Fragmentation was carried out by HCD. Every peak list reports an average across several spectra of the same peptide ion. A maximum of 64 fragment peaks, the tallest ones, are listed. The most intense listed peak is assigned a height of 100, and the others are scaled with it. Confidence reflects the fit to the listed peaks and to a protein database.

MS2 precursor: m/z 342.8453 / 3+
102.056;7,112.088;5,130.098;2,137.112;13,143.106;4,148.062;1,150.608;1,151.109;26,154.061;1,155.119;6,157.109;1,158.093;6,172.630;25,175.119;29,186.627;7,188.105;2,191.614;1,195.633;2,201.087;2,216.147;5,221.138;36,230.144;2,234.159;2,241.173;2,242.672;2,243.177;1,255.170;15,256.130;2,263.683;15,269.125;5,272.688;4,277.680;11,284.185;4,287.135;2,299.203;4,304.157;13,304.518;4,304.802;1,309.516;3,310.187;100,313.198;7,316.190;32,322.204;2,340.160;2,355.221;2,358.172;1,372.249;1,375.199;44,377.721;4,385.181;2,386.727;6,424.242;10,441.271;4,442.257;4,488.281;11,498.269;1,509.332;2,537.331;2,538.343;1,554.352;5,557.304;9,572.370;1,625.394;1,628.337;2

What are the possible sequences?
(itraq4)-RAS(ph)LAER
Estimated confidence: strong, 95%

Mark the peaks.
imm(E): 102.056
imm(R-NH3): 112.088
b1 2+: 151.109
y1-H2O: 157.109
y1-NH3: 158.093
y1: 175.119
b2 2+: 186.627
y3 2+: 188.105
AE internal: 201.087
b3-H3PO4 2+: 221.138
b4-H3PO4 2+: 277.680
y2-NH3: 287.135
y2: 304.157
p-H3PO4 3+: 310.187
b5-H3PO4 2+: 313.198
b2-NH3: 355.221
y3-NH3: 358.172
b2: 372.249
y3: 375.199
b6-H3PO4 2+: 377.721
b3-H3PO4: 441.271
y4: 488.281
b4-H3PO4: 554.352
y5-H3PO4: 557.304
b5-H3PO4: 625.394
y6-H3PO4: 628.337

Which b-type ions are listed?
b1 and b2.

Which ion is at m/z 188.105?
Ion: y3 2+. m/z: 188.105. Corresponds to the last 3 residues (AER), charge 2+.

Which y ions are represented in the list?
y1, y2, y3 and y4.